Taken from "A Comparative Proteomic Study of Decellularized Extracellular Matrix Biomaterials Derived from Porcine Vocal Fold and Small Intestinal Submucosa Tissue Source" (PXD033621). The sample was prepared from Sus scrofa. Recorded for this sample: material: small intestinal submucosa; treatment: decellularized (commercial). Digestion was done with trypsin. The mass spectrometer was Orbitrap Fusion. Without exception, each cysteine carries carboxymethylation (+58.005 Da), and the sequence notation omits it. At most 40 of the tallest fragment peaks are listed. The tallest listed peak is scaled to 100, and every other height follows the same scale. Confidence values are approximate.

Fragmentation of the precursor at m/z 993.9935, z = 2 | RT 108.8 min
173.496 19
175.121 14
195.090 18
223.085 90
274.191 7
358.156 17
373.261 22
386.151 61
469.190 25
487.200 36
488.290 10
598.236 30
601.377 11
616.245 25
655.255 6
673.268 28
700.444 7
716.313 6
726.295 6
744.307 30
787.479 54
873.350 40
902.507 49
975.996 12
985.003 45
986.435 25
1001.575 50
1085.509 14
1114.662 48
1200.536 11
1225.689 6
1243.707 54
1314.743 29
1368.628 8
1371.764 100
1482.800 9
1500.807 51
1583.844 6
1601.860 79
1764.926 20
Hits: no confident match